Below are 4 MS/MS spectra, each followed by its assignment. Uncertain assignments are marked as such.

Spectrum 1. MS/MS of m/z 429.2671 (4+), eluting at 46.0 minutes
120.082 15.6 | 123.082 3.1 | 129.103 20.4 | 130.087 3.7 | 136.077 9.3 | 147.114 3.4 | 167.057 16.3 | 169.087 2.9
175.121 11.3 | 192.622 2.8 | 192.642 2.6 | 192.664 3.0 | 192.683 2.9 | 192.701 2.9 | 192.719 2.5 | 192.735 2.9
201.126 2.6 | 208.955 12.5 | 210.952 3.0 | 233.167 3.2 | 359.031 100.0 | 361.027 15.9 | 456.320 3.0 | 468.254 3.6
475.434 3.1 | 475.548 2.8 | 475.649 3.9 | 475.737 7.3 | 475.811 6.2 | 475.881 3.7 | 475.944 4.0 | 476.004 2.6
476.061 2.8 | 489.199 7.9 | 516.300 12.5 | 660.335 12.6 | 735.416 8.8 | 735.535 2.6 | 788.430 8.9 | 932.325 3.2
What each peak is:
| m/z | ion |
|---|---|
| 175.12 | y1+ +R |
| 660.34 | y5+ |
| 788.43 | y6+ +K |
| 468.25 | y7++ +F |
| 456.32 | b4+ |
| 120.08 | immonium F |
What it could be: {"KILTPIIFKEENLR": "90%"}
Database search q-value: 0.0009

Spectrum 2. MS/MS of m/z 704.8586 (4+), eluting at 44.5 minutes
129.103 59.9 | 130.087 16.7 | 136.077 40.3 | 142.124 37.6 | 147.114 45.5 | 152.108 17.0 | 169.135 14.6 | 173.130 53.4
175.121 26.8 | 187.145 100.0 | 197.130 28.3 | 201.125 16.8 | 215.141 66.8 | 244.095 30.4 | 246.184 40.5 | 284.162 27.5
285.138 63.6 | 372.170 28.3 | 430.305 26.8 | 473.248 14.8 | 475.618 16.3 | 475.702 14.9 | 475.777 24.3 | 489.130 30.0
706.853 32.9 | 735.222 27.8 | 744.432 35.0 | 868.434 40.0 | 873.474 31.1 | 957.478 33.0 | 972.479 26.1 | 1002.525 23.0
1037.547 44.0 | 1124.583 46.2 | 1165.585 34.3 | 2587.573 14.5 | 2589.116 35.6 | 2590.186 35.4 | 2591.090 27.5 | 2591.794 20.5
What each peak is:
| m/z | ion |
|---|---|
| 147.11 | y1+ +K |
| 246.18 | y2+ +V |
| 430.31 | y4+ +AI |
| 744.43 | y7+ +AQD |
| 873.47 | y8+ +E |
| 1002.53 | y9+ +E |
| 1165.59 | y10+ +Y |
| 215.14 | b2+ +LT |
| 972.48 | b16++ |
| 129.10 | y1-H2O+ |
| 130.09 | y1-NH3+ |
| 197.13 | b2-H2O+ |
| 284.16 | b3-H2O+ |
| 187.15 | a2+ |
| 173.13 | internal SL-CO |
| 201.13 | internal SL |
| 244.10 | internal NE |
| 136.08 | immonium Y |
What it could be: {"LTSLNEEYTKNKTEYEEAQDAIVK": "90%"}
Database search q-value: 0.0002

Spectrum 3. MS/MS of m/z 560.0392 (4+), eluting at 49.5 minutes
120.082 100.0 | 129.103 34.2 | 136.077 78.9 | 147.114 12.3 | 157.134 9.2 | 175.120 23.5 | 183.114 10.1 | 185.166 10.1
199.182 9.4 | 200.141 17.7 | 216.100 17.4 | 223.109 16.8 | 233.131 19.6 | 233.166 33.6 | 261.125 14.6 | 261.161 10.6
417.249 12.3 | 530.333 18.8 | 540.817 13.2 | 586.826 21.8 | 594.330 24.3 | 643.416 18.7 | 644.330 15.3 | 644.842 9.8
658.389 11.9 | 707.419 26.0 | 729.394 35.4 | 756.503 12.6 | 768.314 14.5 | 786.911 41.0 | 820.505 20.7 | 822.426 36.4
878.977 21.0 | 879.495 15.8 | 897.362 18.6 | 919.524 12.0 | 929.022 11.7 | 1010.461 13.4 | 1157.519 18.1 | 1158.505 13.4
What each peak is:
| m/z | ion |
|---|---|
| 147.11 | y1+ +K |
| 594.33 | y5+ |
| 707.42 | y6+ +L |
| 820.51 | y7+ +L |
| 540.82 | y9++ +PY |
| 261.16 | b2+ +FL |
| 1157.52 | b10+ |
| 129.10 | y1-H2O+ |
| 530.33 | y5-CH4SO+ |
| 643.42 | y6-CH4SO+ |
| 756.50 | y7-CH4SO+ |
| 1010.46 | b9-H2O+ |
| 233.17 | a2+ |
| 200.14 | internal AK |
| 233.13 | internal PY-CO |
| 261.13 | internal PY |
| 120.08 | immonium F |
| 136.08 | immonium Y |
What it could be: {"FLESHLDDAEPYLLTM[+15.9949]AKK": "90%"}
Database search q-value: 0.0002

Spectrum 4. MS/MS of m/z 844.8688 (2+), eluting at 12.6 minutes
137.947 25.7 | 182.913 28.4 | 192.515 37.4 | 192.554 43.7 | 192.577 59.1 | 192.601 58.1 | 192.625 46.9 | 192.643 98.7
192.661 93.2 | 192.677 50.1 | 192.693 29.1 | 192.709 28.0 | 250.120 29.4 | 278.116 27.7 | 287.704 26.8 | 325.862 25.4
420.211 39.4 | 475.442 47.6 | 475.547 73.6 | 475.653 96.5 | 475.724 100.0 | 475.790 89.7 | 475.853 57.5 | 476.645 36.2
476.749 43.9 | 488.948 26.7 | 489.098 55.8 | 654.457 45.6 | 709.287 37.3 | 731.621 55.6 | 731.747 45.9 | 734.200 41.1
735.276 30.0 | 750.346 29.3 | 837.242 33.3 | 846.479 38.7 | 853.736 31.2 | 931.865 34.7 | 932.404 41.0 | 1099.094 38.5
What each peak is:
| m/z | ion |
|---|---|
| 420.21 | y4+ |
| 278.12 | b2+ +NY |
| 250.12 | a2+ |
What it could be: {"NYQQNYQNSESGEK": "50%"}

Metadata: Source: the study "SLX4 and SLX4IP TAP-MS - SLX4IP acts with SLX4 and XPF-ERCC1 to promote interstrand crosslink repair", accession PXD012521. Origin (species): Homo sapiens. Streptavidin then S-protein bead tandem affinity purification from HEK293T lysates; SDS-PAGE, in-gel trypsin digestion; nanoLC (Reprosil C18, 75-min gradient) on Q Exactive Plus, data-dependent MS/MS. Digestion was done with trypsin. Fragmentation method: HCD.